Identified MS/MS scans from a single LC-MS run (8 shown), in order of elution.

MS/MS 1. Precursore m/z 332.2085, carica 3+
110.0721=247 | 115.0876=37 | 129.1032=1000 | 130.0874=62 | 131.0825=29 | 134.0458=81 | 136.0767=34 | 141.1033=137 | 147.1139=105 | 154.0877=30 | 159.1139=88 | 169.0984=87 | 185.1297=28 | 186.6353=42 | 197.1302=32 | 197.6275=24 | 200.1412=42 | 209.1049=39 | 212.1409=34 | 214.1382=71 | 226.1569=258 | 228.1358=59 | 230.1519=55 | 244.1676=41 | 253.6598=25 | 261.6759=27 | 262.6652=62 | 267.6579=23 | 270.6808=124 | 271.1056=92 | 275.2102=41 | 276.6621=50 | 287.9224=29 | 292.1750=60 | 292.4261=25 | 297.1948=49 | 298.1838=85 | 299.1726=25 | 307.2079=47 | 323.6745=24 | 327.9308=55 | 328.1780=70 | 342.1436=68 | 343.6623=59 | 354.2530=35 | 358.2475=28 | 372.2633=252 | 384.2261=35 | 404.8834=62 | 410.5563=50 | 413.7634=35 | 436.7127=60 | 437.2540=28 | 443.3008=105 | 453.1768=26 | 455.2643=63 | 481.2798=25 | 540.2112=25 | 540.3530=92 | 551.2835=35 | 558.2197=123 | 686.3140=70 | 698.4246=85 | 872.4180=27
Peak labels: 129.1032 y1-H2O, 372.2633 y3, 141.1033 a2, 270.6808 y5(2+), 443.3008 y4, 147.1139 y1, 540.3530 y5, 169.0984 b2, 698.4246 y7, 455.2643 b5, 130.0874 y1-NH3, 228.1358 b5(2+), 276.6621 b6(2+), 297.1948 b3, 186.6353 y3(2+), 275.2102 y2, 354.2530 y3-H2O, 413.7634 y8(2+), 384.2261 b4, 437.2540 b5-H2O, 267.6579 b6-H2O(2+)
Match: PAKSAPAPKK
Confidence in the match: secure, 99%
Also possible: none close
Bonds covered: 8 of 9

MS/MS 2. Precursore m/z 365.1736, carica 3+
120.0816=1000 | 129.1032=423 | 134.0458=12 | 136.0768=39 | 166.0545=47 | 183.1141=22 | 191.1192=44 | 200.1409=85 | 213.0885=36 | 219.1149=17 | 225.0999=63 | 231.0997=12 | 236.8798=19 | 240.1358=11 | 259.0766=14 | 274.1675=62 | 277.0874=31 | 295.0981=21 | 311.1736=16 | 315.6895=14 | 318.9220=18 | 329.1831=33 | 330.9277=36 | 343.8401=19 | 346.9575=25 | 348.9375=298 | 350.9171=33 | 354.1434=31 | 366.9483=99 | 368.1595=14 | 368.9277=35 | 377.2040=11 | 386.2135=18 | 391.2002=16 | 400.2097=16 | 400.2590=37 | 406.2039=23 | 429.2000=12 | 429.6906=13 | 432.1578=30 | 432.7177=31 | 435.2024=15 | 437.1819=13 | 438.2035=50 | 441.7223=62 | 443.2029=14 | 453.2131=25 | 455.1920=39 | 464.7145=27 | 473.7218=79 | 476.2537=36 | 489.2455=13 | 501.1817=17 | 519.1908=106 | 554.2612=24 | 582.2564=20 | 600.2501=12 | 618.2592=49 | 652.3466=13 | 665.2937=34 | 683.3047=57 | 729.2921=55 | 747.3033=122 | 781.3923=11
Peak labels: 120.0816 immonium F, 747.3033 y6, 519.1908 y4, 200.1409 int(AK), 473.7218 y8(2+), 225.0999 int(SH), 441.7223 y8-CH4SO(2+), 683.3047 y6-CH4SO, 729.2921 y6-H2O, 438.2035 y7(2+), 618.2592 y5, 166.0545 y1, 191.1192 a2, 455.1920 y4-CH4SO, 476.2537 b4, 329.1831 int(AKE), 354.1434 int(SHE), 277.0874 y2-H2O, 432.1578 y3, 464.7145 y8-H2O(2+), 453.2131 int(EVSH), 554.2612 y5-CH4SO, 406.2039 y7-CH4SO(2+), 295.0981 y2, 343.8401 parent-CH4SO(3+), 501.1817 y4-H2O, 219.1149 b2, 400.2097 b7(2+), 311.1736 int(AKE-H2O), 368.1595 y3-CH4SO, 429.6906 y7-NH3(2+), 600.2501 y5-H2O, 231.0997 y2-CH4SO, 429.2000 y7-H2O(2+)
Match: FAKEVSHEM[+15.9949]
Confidence in the match: secure, 99%
Also possible: none close
Bonds covered: 8 of 8
Protein: mRNA-capping enzyme (RNGTT, O60942)
Protein's organism: Homo sapiens

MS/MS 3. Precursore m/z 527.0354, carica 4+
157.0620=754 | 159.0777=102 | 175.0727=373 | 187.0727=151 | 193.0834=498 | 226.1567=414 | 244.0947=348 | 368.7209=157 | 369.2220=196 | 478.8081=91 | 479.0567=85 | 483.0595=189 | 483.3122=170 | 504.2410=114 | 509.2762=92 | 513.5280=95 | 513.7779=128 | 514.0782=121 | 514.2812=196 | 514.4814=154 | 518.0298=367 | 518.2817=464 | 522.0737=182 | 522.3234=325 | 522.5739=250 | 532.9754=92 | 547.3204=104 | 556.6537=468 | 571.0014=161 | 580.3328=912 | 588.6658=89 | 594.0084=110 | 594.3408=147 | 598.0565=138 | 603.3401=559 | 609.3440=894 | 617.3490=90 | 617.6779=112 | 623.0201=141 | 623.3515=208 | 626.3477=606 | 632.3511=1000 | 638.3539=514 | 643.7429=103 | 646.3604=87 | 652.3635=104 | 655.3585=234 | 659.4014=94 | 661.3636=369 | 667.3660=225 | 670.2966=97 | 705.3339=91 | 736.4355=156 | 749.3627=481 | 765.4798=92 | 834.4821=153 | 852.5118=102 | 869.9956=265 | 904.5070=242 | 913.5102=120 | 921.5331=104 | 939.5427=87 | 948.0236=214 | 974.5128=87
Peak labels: 580.3328 b17(3+), 609.3440 b18(3+), 638.3539 b19(3+), 193.0834 y2, 749.3627 b7, 556.6537 b16(3+), 175.0727 y2-H2O, 869.9956 b17(2+), 904.5070 b18-H2O(2+), 667.3660 b20(3+), 948.0236 b19-H2O(2+), 834.4821 b16(2+), 913.5102 b18(2+), 532.9754 b15(3+), 509.2762 y11-NH3(2+), 974.5128 b9
Match: GFREGTTPKPKRAAVAASSSS
Confidence in the match: probable, 90%
Also possible: none close
Bonds covered: 8 of 20
Protein: Large ribosomal subunit protein eL37 (RPL37, P61927)
Protein's organism: Homo sapiens

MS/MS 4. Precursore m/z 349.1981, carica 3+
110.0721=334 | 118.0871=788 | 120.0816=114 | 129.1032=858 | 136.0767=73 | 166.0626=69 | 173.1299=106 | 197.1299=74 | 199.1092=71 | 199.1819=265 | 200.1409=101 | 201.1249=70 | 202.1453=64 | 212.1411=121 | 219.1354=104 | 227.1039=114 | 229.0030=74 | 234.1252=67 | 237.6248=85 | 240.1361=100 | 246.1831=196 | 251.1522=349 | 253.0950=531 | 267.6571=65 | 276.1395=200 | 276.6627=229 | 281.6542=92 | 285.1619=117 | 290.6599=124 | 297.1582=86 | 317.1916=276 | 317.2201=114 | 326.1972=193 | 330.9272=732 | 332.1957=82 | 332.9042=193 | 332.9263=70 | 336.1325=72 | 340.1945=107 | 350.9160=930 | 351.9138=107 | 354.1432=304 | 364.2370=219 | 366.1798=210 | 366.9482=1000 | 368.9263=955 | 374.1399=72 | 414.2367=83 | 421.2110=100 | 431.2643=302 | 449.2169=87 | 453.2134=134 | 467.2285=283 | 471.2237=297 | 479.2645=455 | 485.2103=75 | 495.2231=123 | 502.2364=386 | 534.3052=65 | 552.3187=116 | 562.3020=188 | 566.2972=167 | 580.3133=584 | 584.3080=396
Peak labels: 118.0871 y1, 502.2364 b4, 431.2643 y4, 276.1395 b2, 246.1831 y2, 212.1411 b2-CH4SO, 317.2201 y3, 414.2367 y4-NH3, 485.2103 b4-NH3
Match: KM[+15.9949]PEINAKV
Confidence in the match: probable, 90%
Also possible: none close
Bonds covered: 6 of 8
Protein: Homocysteine-responsive endoplasmic reticulum-resident ubiquitin-like domain member 1 protein (HERPUD1, Q15011)
Protein's organism: Homo sapiens

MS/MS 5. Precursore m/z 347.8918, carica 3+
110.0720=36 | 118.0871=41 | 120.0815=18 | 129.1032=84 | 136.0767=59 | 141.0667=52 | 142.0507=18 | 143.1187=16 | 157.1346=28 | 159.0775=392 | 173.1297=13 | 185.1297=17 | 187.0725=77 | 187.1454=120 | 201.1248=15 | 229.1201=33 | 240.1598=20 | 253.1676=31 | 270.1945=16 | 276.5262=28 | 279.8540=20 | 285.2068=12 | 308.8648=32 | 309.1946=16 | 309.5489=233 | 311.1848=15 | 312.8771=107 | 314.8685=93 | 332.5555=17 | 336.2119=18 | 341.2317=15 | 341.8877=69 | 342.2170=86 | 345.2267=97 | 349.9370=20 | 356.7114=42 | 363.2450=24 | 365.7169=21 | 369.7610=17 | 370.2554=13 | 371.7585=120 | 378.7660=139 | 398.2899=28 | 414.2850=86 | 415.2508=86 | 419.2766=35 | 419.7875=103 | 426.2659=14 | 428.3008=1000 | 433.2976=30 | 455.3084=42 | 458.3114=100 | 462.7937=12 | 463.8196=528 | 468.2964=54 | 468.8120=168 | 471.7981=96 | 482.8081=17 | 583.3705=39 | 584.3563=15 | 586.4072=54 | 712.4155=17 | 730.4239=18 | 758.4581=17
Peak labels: 428.3008 y7(2+), 463.8196 y8(2+), 159.0775 a2, 309.5489 y8(3+), 371.7585 y6(2+), 419.7875 y7-NH3(2+), 458.3114 y4, 345.2267 y3, 342.2170 parent-NH3(3+), 187.0725 b2, 341.8877 parent-H2O(3+), 586.4072 y5, 455.3084 y8-NH3(2+), 118.0871 y1, 398.2899 int(LRK), 157.1346 int(AL-CO), 363.2450 y6-NH3(2+), 185.1297 int(AL), 270.1945 int(LR), 584.3563 b5, 341.2317 int(ALR), 462.7937 b8(2+), 285.2068 int(RK)
Match: DALRKIRAV
Confidence in the match: secure, 99%
Also possible: none close
Bonds covered: 7 of 8
Protein: E3 ubiquitin-protein ligase BRE1A (RNF20, Q5VTR2)
Protein's organism: Homo sapiens

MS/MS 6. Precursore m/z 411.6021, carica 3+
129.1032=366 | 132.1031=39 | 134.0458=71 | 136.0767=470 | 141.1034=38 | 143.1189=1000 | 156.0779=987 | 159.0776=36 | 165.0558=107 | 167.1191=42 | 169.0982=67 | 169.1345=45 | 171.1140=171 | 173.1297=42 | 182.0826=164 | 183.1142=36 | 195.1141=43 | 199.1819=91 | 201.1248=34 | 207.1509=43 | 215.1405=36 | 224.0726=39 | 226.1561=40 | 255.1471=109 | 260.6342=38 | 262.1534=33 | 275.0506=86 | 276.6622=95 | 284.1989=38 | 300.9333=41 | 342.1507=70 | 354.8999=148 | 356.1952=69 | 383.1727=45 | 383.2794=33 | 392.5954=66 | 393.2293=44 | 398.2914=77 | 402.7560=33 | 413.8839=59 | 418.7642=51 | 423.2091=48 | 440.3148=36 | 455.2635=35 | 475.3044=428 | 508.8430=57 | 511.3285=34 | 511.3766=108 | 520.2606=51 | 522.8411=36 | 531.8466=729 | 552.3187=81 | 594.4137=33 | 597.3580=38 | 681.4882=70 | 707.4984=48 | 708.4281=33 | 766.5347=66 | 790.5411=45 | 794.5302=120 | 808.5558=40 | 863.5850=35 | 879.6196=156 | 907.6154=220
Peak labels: 143.1189 a2, 156.0779 y1, 531.8466 y9(2+), 475.3044 y8(2+), 171.1140 b2, 354.8999 y9(3+), 255.1471 y2, 511.3766 int(IIRK), 276.6622 y5(2+), 552.3187 y5, 398.2914 int(IRK), 681.4882 b6, 356.1952 y3, 392.5954 y10(3+), 418.7642 y7(2+), 173.1297 int(VT-CO), 226.1561 int(KP), 284.1989 b3, 183.1142 int(VT-H2O), 522.8411 y9-H2O(2+), 455.2635 y4, 201.1248 int(VT), 383.2794 int(IIR)
Match: GLIIRKPVTVH
Confidence in the match: secure, 99%
Also possible: none close
Bonds covered: 9 of 10
Protein: Large ribosomal subunit protein eL19 (RPL19, P84098)
Protein's organism: Homo sapiens

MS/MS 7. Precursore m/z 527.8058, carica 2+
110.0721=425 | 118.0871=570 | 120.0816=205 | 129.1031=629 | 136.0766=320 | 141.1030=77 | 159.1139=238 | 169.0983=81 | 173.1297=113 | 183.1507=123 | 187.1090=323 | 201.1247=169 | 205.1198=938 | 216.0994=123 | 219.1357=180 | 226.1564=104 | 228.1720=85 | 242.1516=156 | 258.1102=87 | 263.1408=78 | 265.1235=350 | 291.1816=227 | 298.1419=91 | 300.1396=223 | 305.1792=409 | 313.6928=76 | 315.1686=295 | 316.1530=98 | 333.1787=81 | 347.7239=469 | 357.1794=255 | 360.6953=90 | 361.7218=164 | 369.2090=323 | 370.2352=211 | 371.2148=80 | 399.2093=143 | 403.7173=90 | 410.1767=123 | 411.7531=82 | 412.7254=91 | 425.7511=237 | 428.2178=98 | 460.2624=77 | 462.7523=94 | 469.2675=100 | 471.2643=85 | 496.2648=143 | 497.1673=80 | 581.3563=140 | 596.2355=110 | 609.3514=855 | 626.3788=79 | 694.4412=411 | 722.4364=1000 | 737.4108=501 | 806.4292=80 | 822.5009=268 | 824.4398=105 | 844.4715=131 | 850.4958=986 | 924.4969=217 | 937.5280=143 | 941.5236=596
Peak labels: 722.4364 b6, 850.4958 b7, 205.1198 y2, 609.3514 b5, 941.5236 y8, 118.0871 y1, 737.4108 int(PRNQLQ), 694.4412 a6, 305.1792 b5(2+), 187.1090 y2-H2O, 315.1686 y3-H2O, 822.5009 a7, 425.7511 b7(2+), 924.4969 y8-NH3, 361.7218 b6(2+), 242.1516 int(QL), 496.2648 int(PRNQ), 937.5280 b8, 581.3563 a5, 844.4715 y7, 216.0994 int(QS), 183.1507 a2, 469.2675 b8(2+), 316.1530 y3-NH3, 462.7523 y8-NH3(2+), 471.2643 y8(2+), 333.1787 y3, 460.2624 b8-H2O(2+)
Match: IPRNQLQSV
Confidence in the match: secure, 99%
Also possible: none close
Bonds covered: 6 of 8
Protein: E3 ubiquitin-protein ligase UBR4 (UBR4, Q5T4S7)
Protein's organism: Homo sapiens

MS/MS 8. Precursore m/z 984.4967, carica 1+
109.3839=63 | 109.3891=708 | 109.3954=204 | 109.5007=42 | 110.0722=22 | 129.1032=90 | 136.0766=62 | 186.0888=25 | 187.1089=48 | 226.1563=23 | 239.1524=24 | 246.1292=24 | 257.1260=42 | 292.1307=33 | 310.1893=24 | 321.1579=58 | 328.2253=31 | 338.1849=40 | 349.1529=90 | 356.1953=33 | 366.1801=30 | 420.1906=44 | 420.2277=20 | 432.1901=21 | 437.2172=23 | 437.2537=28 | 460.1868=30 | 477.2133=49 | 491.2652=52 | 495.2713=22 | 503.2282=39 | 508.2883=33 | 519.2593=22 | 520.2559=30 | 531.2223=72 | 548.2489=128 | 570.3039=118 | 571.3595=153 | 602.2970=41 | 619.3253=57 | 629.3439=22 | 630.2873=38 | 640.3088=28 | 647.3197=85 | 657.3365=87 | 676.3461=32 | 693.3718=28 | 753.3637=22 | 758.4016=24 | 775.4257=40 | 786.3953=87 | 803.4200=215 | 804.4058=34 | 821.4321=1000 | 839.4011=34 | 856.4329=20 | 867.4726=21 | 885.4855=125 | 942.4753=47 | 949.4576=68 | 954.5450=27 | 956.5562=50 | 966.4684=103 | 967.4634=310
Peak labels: 967.4634 parent-NH3, 803.4200 b8, 548.2489 b6, 349.1529 b4, 786.3953 b8-NH3, 647.3197 b7, 531.2223 b6-NH3, 136.0766 immonium Y, 321.1579 a4, 619.3253 y5-NH3, 491.2652 y4-NH3, 477.2133 b5, 420.1906 int(AYGQ), 257.1260 int(GQA), 338.1849 y2, 775.4257 a8, 630.2873 b7-NH3, 508.2883 y4, 356.1953 int(GQAV), 292.1307 b3, 676.3461 y6-NH3, 520.2559 a6, 460.1868 b5-NH3, 693.3718 y6, 437.2537 y3, 856.4329 y7
Match: GAYGQAVRY
Confidence in the match: secure, 99%
Also possible: none close
Bonds covered: 7 of 8
Protein: Vacuolar protein sorting-associated protein 51 homolog (VPS51, Q9UID3)
Protein's organism: Homo sapiens

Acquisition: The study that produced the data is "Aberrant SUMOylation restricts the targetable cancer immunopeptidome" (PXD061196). The sample is from Homo sapiens. Sample conditions: strain: Karpas-1106P; material: cells (cell line); health: primary mediastinal large B-cell lymphoma; extract: HLA class-I bound peptides (W6/32 immunopurification). Digestion enzyme: none used. Fragment spectra were generated by HCD and measured on Q Exactive.